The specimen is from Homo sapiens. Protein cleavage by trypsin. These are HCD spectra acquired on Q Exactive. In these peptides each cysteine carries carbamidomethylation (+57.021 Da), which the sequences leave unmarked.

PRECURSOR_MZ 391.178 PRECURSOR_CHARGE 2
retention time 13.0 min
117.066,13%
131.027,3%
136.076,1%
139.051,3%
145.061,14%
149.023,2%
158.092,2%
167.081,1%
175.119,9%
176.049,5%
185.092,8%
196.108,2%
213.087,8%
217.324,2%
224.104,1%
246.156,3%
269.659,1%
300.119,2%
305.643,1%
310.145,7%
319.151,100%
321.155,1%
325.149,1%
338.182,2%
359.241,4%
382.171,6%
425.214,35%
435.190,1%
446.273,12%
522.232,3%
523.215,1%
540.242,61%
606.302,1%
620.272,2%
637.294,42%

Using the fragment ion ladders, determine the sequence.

The precursor is at m/z 391.178, its charge is 2+, and its neutral mass is 780.341 Da.

For the y series, read from the C-terminus and start from water plus a proton (19.018):
y1 175.119: +156.101 = R
y2 338.182: +163.063 = Y
y3 425.214: +87.032 = S
y4 540.242: +115.028 = D
y5 637.294: +97.052 = P
Step from the final y ion to the whole peptide (MH+): 144.05 = a gap that fits G + S (order open)

Sequence with mass gaps: {144.05}PDSYR.

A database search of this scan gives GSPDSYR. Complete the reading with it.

GS weighs 144.053, for the gap of 144.05.
Whole peptide: calculated 780.340 Da, measured 780.341.

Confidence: very strong, 99%
What each peak is: 117.07 [a2]; 136.08 [Imm-Y]; 145.06 [b2]; 158.09 [y1-NH3]; 167.08 [internal-SP-H2O]; 175.12 [y1]; 185.09 [internal-SP]; 213.09 [internal-PD]; 224.10 [b3-H2O]; 300.12 [internal-SPD]; 310.15 [y5-H2O++]; 319.15 [y5++]; 321.16 [y2-NH3]; 338.18 [y2]; 382.17 [precursor-H2O++]; 425.21 [y3]; 522.23 [y4-H2O]; 523.22 [y4-NH3]; 540.24 [y4]; 620.27 [y5-NH3]; 637.29 [y5]